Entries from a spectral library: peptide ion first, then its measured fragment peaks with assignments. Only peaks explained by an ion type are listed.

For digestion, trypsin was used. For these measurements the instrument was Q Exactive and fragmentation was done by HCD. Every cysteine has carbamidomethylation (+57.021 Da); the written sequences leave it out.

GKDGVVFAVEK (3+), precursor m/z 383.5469
    mz = 593.330 i = 0.35 annotation = y5+
    mz = 556.313 i = 0.12 annotation = b6+
    mz = 457.243 i = 0.23 annotation = b5+
    mz = 446.261 i = 0.40 annotation = y4+
    mz = 439.231 i = 0.07 annotation = b5-H2O+
    mz = 429.246 i = 0.15 annotation = a5+
    mz = 400.219 i = 0.07 annotation = int(KDGV)
    mz = 375.224 i = 0.23 annotation = y3+
    mz = 371.193 i = 0.05 annotation = int(DGVV)
    mz = 358.173 i = 0.06 annotation = b4+
    mz = 318.181 i = 0.10 annotation = int(VFA)
    mz = 301.151 i = 0.11 annotation = b3+
    mz = 300.157 i = 0.03 annotation = int(AVE)
    mz = 297.168 i = 0.03 annotation = y5++
    mz = 283.139 i = 0.06 annotation = b3-H2O+
    mz = 276.156 i = 0.30 annotation = y2+
    mz = 273.159 i = 0.03 annotation = a3+
    mz = 272.124 i = 0.16 annotation = int(DGV)
    mz = 258.146 i = 0.36 annotation = y2-H2O+
    mz = 247.147 i = 0.03 annotation = int(VF)
    mz = 244.129 i = 0.04 annotation = int(KD)
    mz = 229.119 i = 0.07 annotation = int(VE)
    mz = 219.149 i = 0.06 annotation = int(VF-CO)
    mz = 219.113 i = 0.24 annotation = int(FA)
    mz = 201.123 i = 0.06 annotation = int(VE-CO)
    mz = 191.118 i = 0.13 annotation = int(FA-CO)
    mz = 186.124 i = 0.11 annotation = b2+
    mz = 173.055 i = 0.03 annotation = int(DG)
    mz = 171.113 i = 0.10 annotation = int(AV)
    mz = 157.097 i = 0.02 annotation = int(GV)
    mz = 147.113 i = 0.24 annotation = y1+
    mz = 143.118 i = 0.11 annotation = int(AV-CO)
    mz = 130.086 i = 0.09 annotation = y1-NH3+
    mz = 129.102 i = 0.34 annotation = y1-H2O+
    mz = 120.081 i = 1.00 annotation = Imm-F
Estimated confidence: 0.99

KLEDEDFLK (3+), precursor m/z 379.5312
    mz = 730.329 i = 0.07 annotation = b6+
    mz = 633.327 i = 0.05 annotation = y5-H2O+
    mz = 615.293 i = 0.05 annotation = b5+
    mz = 522.291 i = 0.21 annotation = y4+
    mz = 486.260 i = 0.32 annotation = b4+
    mz = 468.247 i = 0.04 annotation = b4-H2O+
    mz = 407.266 i = 0.25 annotation = y3+
    mz = 371.230 i = 0.16 annotation = b3+
    mz = 353.220 i = 0.11 annotation = b3-H2O+
    mz = 263.104 i = 0.14 annotation = int(DF)
    mz = 260.197 i = 0.33 annotation = y2+
    mz = 245.076 i = 0.07 annotation = int(ED)
    mz = 242.186 i = 0.20 annotation = b2+
    mz = 235.108 i = 0.13 annotation = int(DF-CO)
    mz = 227.067 i = 0.07 annotation = int(ED-H2O)
    mz = 225.160 i = 0.07 annotation = b2-NH3+
    mz = 224.177 i = 0.07 annotation = b2-H2O+
    mz = 214.193 i = 0.04 annotation = a2+
    mz = 147.113 i = 0.71 annotation = y1+
    mz = 130.086 i = 0.38 annotation = y1-NH3+
    mz = 129.102 i = 1.00 annotation = y1-H2O+
    mz = 120.081 i = 0.67 annotation = Imm-F
    mz = 102.055 i = 0.42 annotation = Imm-E
    mz = 101.108 i = 0.07 annotation = a1+
Estimated confidence: 0.99

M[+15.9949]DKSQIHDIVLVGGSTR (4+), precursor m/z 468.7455
    mz = 719.331 i = 0.05 annotation = b6+
    mz = 592.291 i = 0.34 annotation = b10++
    mz = 576.311 i = 0.12 annotation = y6+
    mz = 542.759 i = 0.45 annotation = b9++
    mz = 486.216 i = 0.77 annotation = b8++
    mz = 477.242 i = 1.00 annotation = y5+
    mz = 461.168 i = 0.05 annotation = b4-NH3+
    mz = 428.702 i = 0.06 annotation = b7++
    mz = 420.220 i = 0.12 annotation = y4+
    mz = 363.201 i = 0.06 annotation = y3+
    mz = 346.176 i = 0.05 annotation = y3-NH3+
    mz = 276.166 i = 0.04 annotation = y2+
    mz = 175.119 i = 0.19 annotation = y1+
    mz = 158.093 i = 0.05 annotation = y1-NH3+
    mz = 110.072 i = 0.07 annotation = Imm-H
    mz = 104.054 i = 0.04 annotation = Imm-M
Estimated confidence: 0.99

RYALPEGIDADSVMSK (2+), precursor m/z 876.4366
    mz = 1518.721 i = 0.55 annotation = b14+
    mz = 1387.682 i = 0.46 annotation = b13+
    mz = 1288.612 i = 0.39 annotation = b12+
    mz = 1270.589 i = 0.54 annotation = b12-H2O+
    mz = 1201.574 i = 0.94 annotation = b11+
    mz = 1015.508 i = 0.85 annotation = b9+
    mz = 900.486 i = 0.38 annotation = b8+
    mz = 787.412 i = 0.28 annotation = b7+
    mz = 737.350 i = 0.27 annotation = y7+
    mz = 730.387 i = 0.37 annotation = b6+
    mz = 551.287 i = 0.45 annotation = y5+
    mz = 504.292 i = 1.00 annotation = b4+
    mz = 365.185 i = 0.89 annotation = y3+
    mz = 234.145 i = 0.99 annotation = y2+
    mz = 147.113 i = 0.63 annotation = y1+
    mz = 129.102 i = 0.58 annotation = y1-H2O+
Estimated confidence: 0.99

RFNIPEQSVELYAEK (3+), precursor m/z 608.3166
    mz = 1049.506 i = 0.07 annotation = y9-NH3+
    mz = 972.497 i = 0.06 annotation = b8+
    mz = 954.467 i = 0.14 annotation = b8-H2O+
    mz = 938.477 i = 0.23 annotation = y8+
    mz = 885.456 i = 0.12 annotation = b7+
    mz = 851.453 i = 0.14 annotation = y7+
    mz = 757.403 i = 0.36 annotation = b6+
    mz = 752.382 i = 0.32 annotation = y6+
    mz = 734.371 i = 0.07 annotation = y6-H2O+
    mz = 729.403 i = 0.15 annotation = a6+
    mz = 623.338 i = 0.15 annotation = y5+
    mz = 531.304 i = 1.00 annotation = b4+
    mz = 514.281 i = 0.04 annotation = b4-NH3+
    mz = 510.256 i = 0.19 annotation = y4+
    mz = 503.310 i = 0.59 annotation = a4+
    mz = 418.218 i = 0.42 annotation = b3+
    mz = 355.162 i = 0.12 annotation = int(PEQ)
    mz = 347.192 i = 0.20 annotation = y3+
    mz = 316.150 i = 0.05 annotation = int(SVE)
    mz = 277.154 i = 0.04 annotation = int(LY)
    mz = 276.156 i = 0.07 annotation = y2+
    mz = 258.144 i = 0.06 annotation = y2-H2O+
    mz = 243.135 i = 0.06 annotation = int(EL)
    mz = 229.118 i = 0.10 annotation = int(VE)
    mz = 227.103 i = 0.23 annotation = int(PE)
    mz = 215.139 i = 0.07 annotation = int(EL-CO)
    mz = 201.123 i = 0.19 annotation = int(VE-CO)
    mz = 201.088 i = 0.05 annotation = int(AE)
    mz = 199.108 i = 0.15 annotation = int(PE-CO)
    mz = 187.108 i = 0.05 annotation = int(SV)
    mz = 159.112 i = 0.08 annotation = int(SV-CO)
    mz = 147.113 i = 0.12 annotation = y1+
    mz = 136.076 i = 0.13 annotation = Imm-Y
    mz = 130.087 i = 0.07 annotation = y1-NH3+
    mz = 129.102 i = 0.09 annotation = y1-H2O+
    mz = 102.055 i = 0.05 annotation = Imm-E
    mz = 101.071 i = 0.12 annotation = Imm-Q
Estimated confidence: 0.99